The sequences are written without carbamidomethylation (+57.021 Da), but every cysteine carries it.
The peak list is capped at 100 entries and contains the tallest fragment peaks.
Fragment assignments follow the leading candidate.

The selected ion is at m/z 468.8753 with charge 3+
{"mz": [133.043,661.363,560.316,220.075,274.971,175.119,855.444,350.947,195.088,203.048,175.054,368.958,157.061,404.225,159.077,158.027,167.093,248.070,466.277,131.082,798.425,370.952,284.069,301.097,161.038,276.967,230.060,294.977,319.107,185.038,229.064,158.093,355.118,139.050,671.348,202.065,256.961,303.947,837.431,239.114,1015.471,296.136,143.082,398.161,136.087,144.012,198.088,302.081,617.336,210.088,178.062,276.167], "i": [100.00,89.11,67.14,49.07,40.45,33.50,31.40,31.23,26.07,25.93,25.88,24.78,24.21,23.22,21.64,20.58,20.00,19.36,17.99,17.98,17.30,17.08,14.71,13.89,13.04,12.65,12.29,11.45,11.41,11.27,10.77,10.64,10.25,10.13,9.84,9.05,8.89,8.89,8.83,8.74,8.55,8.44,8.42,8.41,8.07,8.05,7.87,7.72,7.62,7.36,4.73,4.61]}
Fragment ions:
- y1, 175.119
- y2, 276.167
- y3, 404.225
- y5, 560.316
- y6, 661.363
- y7, 798.425
- y8, 855.444
- y9, 1015.471
- b2, 248.070
- b3, 319.107
- y1-NH3, 158.093
- y8-H2O, 837.431
- b2-H2O, 230.060
- b3-H2O, 301.097
- a1, 133.043
- a2, 220.075
- int. SA-CO, 131.082
- int. AA, 143.082
- int. SA, 159.077
- int. GH-CO, 167.093
- int. GH, 195.088
- int. HT, 239.114
- int. GHT, 296.136
- int. CGH, 355.118
Potential peptides:
1. CSAACGHTGVQTR - 99%
Modifications: only the fixed ones; Formula: C53H89N21O20S2; Calculated monoisotopic mass: 1403.6034 Da; Mass error: +0.5 ppm; Share of listed intensity explained: 60%; Backbone bonds with an ion: 10 of 12; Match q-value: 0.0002; Organism: Equus caballus; Observed mass: 1403.604 Da

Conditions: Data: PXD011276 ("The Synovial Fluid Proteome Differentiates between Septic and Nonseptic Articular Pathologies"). The sample under study is from Equus caballus. Recorded for this sample: material: synovial fluid; health: osteochondrosis; extract: ProteoMiner low-abundance protein enrichment, on-bead tryptic digest. Enzymatic digestion was performed using trypsin. MS/MS acquired on Q Exactive.